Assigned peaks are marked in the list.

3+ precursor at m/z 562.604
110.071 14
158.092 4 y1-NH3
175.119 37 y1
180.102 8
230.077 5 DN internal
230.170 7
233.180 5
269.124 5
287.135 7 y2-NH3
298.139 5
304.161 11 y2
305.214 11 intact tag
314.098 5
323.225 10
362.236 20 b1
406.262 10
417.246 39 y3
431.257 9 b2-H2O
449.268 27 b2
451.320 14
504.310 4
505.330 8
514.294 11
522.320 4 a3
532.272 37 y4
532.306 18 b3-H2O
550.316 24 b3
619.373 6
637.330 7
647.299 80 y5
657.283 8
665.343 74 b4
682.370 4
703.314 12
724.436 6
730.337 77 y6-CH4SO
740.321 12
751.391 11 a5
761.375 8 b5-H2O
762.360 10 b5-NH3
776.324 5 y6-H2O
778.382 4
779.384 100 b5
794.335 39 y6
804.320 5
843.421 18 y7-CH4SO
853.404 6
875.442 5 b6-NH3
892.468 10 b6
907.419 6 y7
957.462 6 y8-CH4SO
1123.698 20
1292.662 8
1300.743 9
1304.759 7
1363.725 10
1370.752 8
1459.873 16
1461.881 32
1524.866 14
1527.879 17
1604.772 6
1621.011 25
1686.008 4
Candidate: [TMTpro]-GSTDNLM[Oxidation]DDIER
Est. probability: 0.99
Modifications: a TMTpro tag on the N-terminus and oxidation on M7
Cleavages seen: 11 of 11
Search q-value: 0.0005
Protein match: T-complex protein 1 subunit theta (Cct8, D4ACB8)
Location: 379-390
Protein's organism: Rattus norvegicus

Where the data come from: Sample origin: Rattus norvegicus. Sample details: material: hippocampus; time: aged (70 weeks old at start); tmt mix: ethanol gavage and water gavage rats; fraction: 1. Peptides were produced with trypsin as the protease. Instrument used: Q Exactive HF.